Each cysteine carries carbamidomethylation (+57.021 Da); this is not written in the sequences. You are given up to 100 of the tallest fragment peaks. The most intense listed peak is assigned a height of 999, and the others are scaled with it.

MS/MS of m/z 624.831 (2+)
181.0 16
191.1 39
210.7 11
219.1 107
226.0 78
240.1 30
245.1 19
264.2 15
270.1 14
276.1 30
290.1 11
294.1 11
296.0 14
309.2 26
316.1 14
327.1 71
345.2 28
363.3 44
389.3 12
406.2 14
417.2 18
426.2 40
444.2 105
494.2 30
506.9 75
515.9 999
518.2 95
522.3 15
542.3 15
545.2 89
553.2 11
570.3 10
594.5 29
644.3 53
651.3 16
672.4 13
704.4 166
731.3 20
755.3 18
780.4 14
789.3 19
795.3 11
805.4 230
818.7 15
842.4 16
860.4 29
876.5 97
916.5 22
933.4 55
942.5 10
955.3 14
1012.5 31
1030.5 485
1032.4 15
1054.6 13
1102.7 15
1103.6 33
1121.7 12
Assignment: FAPGATVSEIEK
Est. probability: 0.99
Modified residues: none
Formula: C56H89N13O19
Calculated monoisotopic mass: 1247.6398 Da
Share of listed intensity explained: 79%
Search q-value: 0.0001
Observed mass: 1247.647 Da
Assigned peaks: y10(2+) at 515.9, y10 at 1030.5, y7 at 805.4, y6 at 704.4, b2 at 219.1, b5 at 444.2, y8 at 876.5, y4 at 518.2, b6 at 545.2, y10-H2O(2+) at 506.9, y9 at 933.4, b7 at 644.3, b5-H2O at 426.2, a2 at 191.1, y10-H2O at 1012.5, y2 at 276.1, b9 at 860.4, a4 at 345.2, y9-NH3 at 916.5, b8 at 731.3, y3 at 389.3

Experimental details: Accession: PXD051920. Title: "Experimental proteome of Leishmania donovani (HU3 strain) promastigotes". The sample was obtained from Leishmania donovani. Sample conditions: strain: HU3; material: promastigote cells; time: mid-logarithmic growth phase; medium: RPMI with 10% fetal bovine serum and hemin. Proteins were digested with trypsin. MS/MS acquired on LTQ Orbitrap Velos. Fragment masses are of low resolution, good to about 0.5 m/z.